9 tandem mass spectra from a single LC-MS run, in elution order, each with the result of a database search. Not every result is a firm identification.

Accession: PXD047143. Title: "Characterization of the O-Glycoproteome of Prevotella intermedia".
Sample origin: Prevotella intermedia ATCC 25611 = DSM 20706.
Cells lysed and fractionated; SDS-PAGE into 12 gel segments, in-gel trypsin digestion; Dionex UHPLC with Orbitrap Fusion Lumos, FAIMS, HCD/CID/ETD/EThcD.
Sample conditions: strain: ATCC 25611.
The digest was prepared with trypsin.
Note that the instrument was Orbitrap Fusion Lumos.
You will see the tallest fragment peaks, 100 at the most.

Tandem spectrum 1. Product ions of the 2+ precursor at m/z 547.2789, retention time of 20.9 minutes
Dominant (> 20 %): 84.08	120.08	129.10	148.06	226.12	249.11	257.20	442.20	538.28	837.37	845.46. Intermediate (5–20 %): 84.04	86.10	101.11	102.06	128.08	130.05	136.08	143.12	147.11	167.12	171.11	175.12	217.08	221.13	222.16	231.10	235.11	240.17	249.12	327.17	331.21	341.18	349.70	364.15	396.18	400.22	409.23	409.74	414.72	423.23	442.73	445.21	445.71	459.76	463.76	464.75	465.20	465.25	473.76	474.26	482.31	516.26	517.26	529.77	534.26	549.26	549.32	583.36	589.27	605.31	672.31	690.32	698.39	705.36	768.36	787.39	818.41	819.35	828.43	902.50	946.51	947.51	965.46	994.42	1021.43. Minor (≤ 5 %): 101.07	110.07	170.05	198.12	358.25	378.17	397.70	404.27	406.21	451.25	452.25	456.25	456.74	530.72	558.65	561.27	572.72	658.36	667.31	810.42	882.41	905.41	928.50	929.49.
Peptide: KKPQTDFTE
Match probability: 99%
Peak identities: 84.04 (imm(E-H2O)), 84.08 (imm(K-NH3)), 101.07 (imm(Q)), 101.11 (a1), 102.06 (imm(E)), 120.08 (imm(F)), 130.05 (y1-H2O), 148.06 (y1), 198.12 (internal PQ-CO), 217.08 (internal TD), 221.13 (internal FT-CO), 226.12 (internal PQ), 231.10 (y2-H2O), 240.17 (b2-NH3), 249.11 (y2), 249.12 (internal FT), 257.20 (b2), 327.17 (internal PQT), 341.18 (b6-NH3++), 349.70 (b6++), 364.15 (internal TDF), 378.17 (y3-H2O), 396.18 (y3), 423.23 (b7++), 442.20 (internal PQTD), 464.75 (b8-H2O++), 465.25 (b8-NH3++), 473.76 (b8++), 474.26 (b8++ isotope), 482.31 (b4), 538.28 (precursor-H2O++), 583.36 (b5), 589.27 (internal PQTDF), 690.32 (internal PQTDFT), 698.39 (b6), 819.35 (y7-H2O), 828.43 (b7-NH3), 837.37 (y7), 845.46 (b7), 928.50 (b8-H2O), 946.51 (b8), 947.51 (b8 isotope), 965.46 (y8)

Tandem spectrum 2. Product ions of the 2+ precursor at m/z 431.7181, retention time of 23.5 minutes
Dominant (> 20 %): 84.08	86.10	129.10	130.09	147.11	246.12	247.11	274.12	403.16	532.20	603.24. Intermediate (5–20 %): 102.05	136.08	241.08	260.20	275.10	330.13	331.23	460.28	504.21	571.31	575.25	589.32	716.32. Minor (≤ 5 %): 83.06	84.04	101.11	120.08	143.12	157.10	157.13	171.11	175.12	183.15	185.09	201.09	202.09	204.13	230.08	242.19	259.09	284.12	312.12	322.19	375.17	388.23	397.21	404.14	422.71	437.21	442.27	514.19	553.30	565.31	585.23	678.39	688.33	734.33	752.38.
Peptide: unknown

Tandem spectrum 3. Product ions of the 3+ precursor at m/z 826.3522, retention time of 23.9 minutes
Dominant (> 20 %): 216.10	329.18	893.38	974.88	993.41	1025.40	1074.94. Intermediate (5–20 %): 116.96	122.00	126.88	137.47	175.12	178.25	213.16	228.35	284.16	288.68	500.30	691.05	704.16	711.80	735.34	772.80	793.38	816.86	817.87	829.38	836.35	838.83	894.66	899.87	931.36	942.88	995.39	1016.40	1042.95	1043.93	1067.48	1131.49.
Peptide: TNIVTSGQDEGEDTHGPSM[Oxidation]NSER
Match probability: 95%
Peak identities: 175.12 (y1), 213.16 (internal IV), 216.10 (b2), 329.18 (b3), 772.80 (y14-NH3++), 829.38 (y8-CH4SO), 836.35 (y7), 838.83 (y15++), 893.38 (y8), 931.36 (y17++), 942.88 (y18-CH4SO++), 974.88 (y18++), 993.41 (y19-CH4SO++), 1016.40 (y19-H2O++), 1025.40 (y19++), 1043.93 (b20++), 1067.48 (y10-CH4SO), 1074.94 (y20++), 1131.49 (y10)

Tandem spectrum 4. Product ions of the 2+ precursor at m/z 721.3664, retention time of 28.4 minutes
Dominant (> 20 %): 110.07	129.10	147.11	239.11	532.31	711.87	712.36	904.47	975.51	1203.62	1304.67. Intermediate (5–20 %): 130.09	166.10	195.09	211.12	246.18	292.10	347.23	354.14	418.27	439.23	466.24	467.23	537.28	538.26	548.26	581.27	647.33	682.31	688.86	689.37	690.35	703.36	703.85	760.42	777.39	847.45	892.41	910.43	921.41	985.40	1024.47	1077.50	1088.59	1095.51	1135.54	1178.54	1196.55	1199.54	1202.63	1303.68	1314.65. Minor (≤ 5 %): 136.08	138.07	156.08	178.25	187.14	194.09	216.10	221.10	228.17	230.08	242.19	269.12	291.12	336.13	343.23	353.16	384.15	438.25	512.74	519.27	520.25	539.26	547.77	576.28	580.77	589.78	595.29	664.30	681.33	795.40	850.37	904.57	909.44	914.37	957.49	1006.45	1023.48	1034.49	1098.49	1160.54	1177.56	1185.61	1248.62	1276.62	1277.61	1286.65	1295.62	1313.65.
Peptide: HTN[Deamidated]LAGSIDNATVK
Match probability: 99%
Peak identities: 110.07 (imm(H)), 129.10 (y1-H2O), 130.09 (y1-NH3), 147.11 (y1), 211.12 (a2), 216.10 (internal AGS), 221.10 (b2-H2O), 228.17 (y2-H2O), 230.08 (internal DN), 239.11 (b2), 246.18 (y2), 336.13 (b3-H2O), 347.23 (y3), 354.14 (b3), 418.27 (y4), 439.23 (a4), 467.23 (b4), 512.74 (b10++), 520.25 (b5-H2O), 532.31 (y5), 538.26 (b5), 539.26 (b11-H2O++), 548.26 (b11++), 589.78 (b12-H2O++), 595.29 (b6), 647.33 (y6), 664.30 (b7-H2O), 682.31 (b7), 712.36 (precursor-H2O++), 760.42 (y7), 777.39 (b8-H2O), 795.40 (b8), 847.45 (y8), 892.41 (b9-H2O), 904.47 (y9), 910.43 (b9), 957.49 (y10-H2O), 975.51 (y10), 1006.45 (b10-H2O), 1024.47 (b10), 1077.50 (b11-H2O), 1088.59 (y11), 1095.51 (b11), 1178.54 (b12-H2O), 1185.61 (y12-H2O), 1196.55 (b12), 1203.62 (y12), 1277.61 (b13-H2O), 1286.65 (y13-H2O), 1295.62 (b13), 1304.67 (y13)

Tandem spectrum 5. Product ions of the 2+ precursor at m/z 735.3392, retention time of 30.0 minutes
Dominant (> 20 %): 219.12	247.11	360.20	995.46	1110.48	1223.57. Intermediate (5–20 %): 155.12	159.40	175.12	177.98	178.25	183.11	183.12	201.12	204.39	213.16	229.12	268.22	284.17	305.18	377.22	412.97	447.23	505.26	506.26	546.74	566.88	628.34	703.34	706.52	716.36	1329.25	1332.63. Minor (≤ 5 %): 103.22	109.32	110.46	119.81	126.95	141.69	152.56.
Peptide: M[Oxidation]VIDGGFSEAYHK
Match probability: 85%
Peak identities: 183.11 (b2-CH4SO), 201.12 (internal ID-CO), 213.16 (internal VI), 219.12 (a2), 229.12 (internal ID), 247.11 (b2), 284.17 (y2), 360.20 (b3), 447.23 (y3), 546.74 (y10-H2O++), 703.34 (precursor-CH4SO++), 995.46 (y9), 1110.48 (y10), 1223.57 (y11)

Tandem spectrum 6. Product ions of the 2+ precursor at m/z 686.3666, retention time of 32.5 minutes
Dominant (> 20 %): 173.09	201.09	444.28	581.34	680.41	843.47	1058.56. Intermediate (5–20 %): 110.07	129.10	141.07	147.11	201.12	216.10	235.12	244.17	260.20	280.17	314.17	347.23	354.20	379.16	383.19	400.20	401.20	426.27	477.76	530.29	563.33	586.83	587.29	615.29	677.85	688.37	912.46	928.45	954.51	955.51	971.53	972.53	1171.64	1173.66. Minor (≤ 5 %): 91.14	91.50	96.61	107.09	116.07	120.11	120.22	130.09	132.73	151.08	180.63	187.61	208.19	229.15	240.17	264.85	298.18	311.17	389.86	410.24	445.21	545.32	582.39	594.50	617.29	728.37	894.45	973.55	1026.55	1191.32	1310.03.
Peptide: GE[Methyl]LSQYVHPSIK
Match probability: 90%
Peak identities: 110.07 (imm(H)), 129.10 (y1-H2O), 130.09 (y1-NH3), 147.11 (y1), 173.09 (a2), 201.09 (b2), 201.12 (internal LS), 216.10 (internal SQ), 235.12 (internal HP), 260.20 (y2), 280.17 (internal PSI-H2O), 298.18 (internal PSI), 314.17 (b3), 347.23 (y3), 379.16 (internal SQY), 383.19 (b4-H2O), 400.20 (internal YVH), 401.20 (b4), 426.27 (y4-H2O), 444.28 (y4), 477.76 (y8-NH3++), 563.33 (y5-H2O), 581.34 (y5), 677.85 (precursor-NH3++), 680.41 (y6), 843.47 (y7), 928.45 (b8), 954.51 (y8-NH3), 971.53 (y8), 972.53 (y8 isotope), 1058.56 (y9), 1171.64 (y10)

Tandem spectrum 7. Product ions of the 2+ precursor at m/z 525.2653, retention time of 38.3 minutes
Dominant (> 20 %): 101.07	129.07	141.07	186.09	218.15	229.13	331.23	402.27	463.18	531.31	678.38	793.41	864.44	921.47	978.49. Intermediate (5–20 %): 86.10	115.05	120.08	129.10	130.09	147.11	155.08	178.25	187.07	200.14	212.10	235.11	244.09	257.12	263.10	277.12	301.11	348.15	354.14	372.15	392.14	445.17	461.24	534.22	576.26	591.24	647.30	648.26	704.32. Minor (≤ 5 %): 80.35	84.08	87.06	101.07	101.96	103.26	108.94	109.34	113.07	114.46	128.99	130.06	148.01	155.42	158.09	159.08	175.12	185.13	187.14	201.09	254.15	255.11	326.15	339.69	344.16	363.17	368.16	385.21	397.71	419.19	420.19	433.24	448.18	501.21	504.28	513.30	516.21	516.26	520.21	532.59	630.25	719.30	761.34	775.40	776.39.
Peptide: AGGADFEAIAK
Match probability: 99%
Peak identities: 84.08 (imm(K-NH3)), 86.10 (imm(L/I)), 87.06 (internal GG-CO), 101.07 (a2), 115.05 (internal GG), 120.08 (imm(F)), 129.07 (b2), 129.10 (y1-H2O), 130.09 (y1-NH3), 147.11 (y1), 158.09 (a3), 159.08 (internal AD-CO), 185.13 (internal AI), 186.09 (b3), 187.07 (internal AD), 200.14 (y2-H2O), 201.09 (internal EA), 218.15 (y2), 229.13 (a4), 235.11 (internal DF-CO), 244.09 (internal GAD), 257.12 (b4), 263.10 (internal DF), 277.12 (internal FE), 301.11 (internal GGAD), 331.23 (y3), 339.69 (y6++), 344.16 (a5), 348.15 (internal FEA), 354.14 (b5-H2O), 372.15 (b5), 385.21 (internal EAIA), 392.14 (internal DFE), 402.27 (y4), 461.24 (y9++), 463.18 (internal ADFE), 501.21 (b6-H2O), 513.30 (y5-H2O), 516.26 (precursor-H2O++), 531.31 (y5), 630.25 (b7-H2O), 648.26 (b7), 678.38 (y6), 719.30 (b8), 775.40 (y7-H2O), 776.39 (y7-NH3), 793.41 (y7), 864.44 (y8), 921.47 (y9), 978.49 (y10)

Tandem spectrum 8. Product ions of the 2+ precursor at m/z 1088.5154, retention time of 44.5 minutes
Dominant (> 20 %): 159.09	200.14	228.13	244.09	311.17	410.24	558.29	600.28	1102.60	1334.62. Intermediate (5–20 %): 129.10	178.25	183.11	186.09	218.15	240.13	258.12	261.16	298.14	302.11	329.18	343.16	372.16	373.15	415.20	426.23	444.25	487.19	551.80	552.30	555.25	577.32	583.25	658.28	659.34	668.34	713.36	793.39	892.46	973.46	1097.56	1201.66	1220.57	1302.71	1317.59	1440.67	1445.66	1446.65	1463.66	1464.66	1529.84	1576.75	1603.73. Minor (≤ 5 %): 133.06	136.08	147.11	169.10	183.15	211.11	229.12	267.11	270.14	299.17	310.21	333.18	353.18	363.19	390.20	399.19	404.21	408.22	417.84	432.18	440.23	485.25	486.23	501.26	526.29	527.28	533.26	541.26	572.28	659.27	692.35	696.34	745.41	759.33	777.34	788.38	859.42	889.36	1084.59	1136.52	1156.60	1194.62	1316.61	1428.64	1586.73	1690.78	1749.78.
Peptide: IDWANIEPTYNAETPAEKN
Match probability: 99%
Peak identities: 133.06 (y1), 136.08 (imm(Y)), 159.09 (imm(W)), 211.11 (b2-H2O), 229.12 (b2), 261.16 (y2), 270.14 (internal TPA), 298.14 (internal PAE), 299.17 (internal ANI), 311.17 (internal AEK-H2O), 329.18 (internal AEK), 372.16 (internal WAN), 373.15 (internal DWA), 390.20 (y3), 399.19 (internal AETP), 415.20 (b3), 426.23 (internal PAEK), 485.25 (internal WANI), 486.23 (b4), 487.19 (internal DWAN), 541.26 (y5-NH3), 558.29 (y5), 572.28 (a5), 583.25 (b5-NH3), 600.28 (b5), 659.34 (y6), 696.34 (b6-NH3), 713.36 (b6), 859.42 (y8), 973.46 (y9), 1136.52 (y10), 1316.61 (y12-H2O), 1334.62 (y12), 1445.66 (y13-H2O), 1446.65 (y13-NH3), 1463.66 (y13), 1464.66 (y13 isotope), 1576.75 (y14), 1690.78 (y15)

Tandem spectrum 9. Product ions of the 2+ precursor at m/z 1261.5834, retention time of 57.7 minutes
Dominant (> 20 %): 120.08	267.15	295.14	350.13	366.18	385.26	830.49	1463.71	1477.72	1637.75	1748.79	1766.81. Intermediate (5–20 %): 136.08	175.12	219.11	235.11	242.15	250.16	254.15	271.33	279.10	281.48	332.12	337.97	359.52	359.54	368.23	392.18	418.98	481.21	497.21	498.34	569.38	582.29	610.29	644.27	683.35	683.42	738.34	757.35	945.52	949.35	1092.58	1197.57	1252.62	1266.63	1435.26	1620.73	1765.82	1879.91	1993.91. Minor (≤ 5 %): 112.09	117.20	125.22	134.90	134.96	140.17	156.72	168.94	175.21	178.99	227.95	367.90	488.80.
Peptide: FFAYDLQC[Propionamide]PNC[Carbamidomethyl]FDFNALPIR
Match probability: 90%
Peak identities: 112.09 (imm(R-NH3)), 120.08 (imm(F)), 136.08 (imm(Y)), 175.12 (y1), 219.11 (internal FA), 235.11 (internal AY), 242.15 (internal LQ), 267.15 (a2), 279.10 (internal YD), 295.14 (b2), 350.13 (internal AYD), 366.18 (b3), 368.23 (y3-NH3), 385.26 (y3), 392.18 (internal YDL), 497.21 (internal FAYD), 498.34 (y4), 569.38 (y5), 644.27 (b5), 683.42 (y6), 757.35 (b6), 830.49 (y7), 945.52 (y8), 1092.58 (y9), 1252.62 (y10), 1463.71 (y12), 1620.73 (y13-NH3), 1637.75 (y13), 1748.79 (y14-NH3), 1765.82 (y14), 1766.81 (y14 isotope)